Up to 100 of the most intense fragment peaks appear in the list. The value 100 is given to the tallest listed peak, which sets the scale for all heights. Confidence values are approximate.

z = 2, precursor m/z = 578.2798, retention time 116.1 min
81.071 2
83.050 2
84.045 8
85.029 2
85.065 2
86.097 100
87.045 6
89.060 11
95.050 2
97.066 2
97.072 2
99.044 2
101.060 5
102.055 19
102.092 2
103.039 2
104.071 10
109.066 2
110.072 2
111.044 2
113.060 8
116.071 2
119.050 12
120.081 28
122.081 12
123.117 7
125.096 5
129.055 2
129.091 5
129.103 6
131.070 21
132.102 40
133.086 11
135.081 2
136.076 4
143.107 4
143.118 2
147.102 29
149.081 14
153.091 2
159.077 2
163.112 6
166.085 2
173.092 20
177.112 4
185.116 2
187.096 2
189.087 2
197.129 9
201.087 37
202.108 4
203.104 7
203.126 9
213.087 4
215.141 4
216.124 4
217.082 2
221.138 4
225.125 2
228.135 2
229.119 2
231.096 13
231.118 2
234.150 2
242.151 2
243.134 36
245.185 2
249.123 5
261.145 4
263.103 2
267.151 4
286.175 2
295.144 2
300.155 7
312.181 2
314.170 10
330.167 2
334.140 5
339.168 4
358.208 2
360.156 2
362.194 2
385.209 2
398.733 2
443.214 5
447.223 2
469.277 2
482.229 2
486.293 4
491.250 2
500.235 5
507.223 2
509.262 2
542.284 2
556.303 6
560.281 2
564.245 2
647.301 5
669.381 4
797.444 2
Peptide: AEIADFFTEL
Match confidence: almost certain, 99%
Theoretical neutral mass: 1154.5496 Da
Precursor mass error: -3.9 ppm
Matched intensity: 54%
Residues whose order the peaks leave open: A1-E2
Peak annotations:
| m/z | ion |
|---|---|
| 132.102 | y1 |
| 261.145 | y2 |
| 362.194 | y3 |
| 509.262 | y4 |
| 201.087 | b2 |
| 314.170 | b3 |
| 385.209 | b4 |
| 500.235 | b5 |
| 647.301 | b6 |
| 243.134 | y2-H2O |
| 491.250 | y4-H2O |
| 482.229 | b5-H2O |
| 173.092 | a2 |
| 286.175 | a3 |
| 203.104 | int(TE-CO) |
| 213.087 | int(TE-H2O) |
| 231.096 | int(TE) |
| 249.123 | int(FT) |
| 263.103 | int(DF) |
| 267.151 | int(FF-CO) |
| 295.144 | int(FF) |
| 300.155 | int(IAD) |
| 334.140 | int(ADF) |
| 447.223 | int(IADF) |
| 84.045 | imm(E-H2O) |
| 86.097 | imm(L/I) |
| 102.055 | imm(E) |
| 120.081 | imm(F) |

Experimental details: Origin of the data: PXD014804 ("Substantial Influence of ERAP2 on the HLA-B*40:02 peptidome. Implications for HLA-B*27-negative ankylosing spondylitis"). Sample origin: Homo sapiens. HLA class I peptides immunopurified from 1x10^9 cells with W6/32 antibody, eluted with 1% TFA, 5 kDa filtered; Reprosil C18-Aqua capillary column, 180 min 7-40% acetonitrile gradient, Q Exactive Plus data-dependent MS/MS. Recorded for this sample: strain: HMy2.C1R transfected with HLA-B*40:02; material: B lymphoblastoid cells; extract: HLA class I-bound peptides (W6/32 immunoaffinity, acid elution). Digestion: none; peptides measured without protease treatment. Acquired with HCD fragmentation.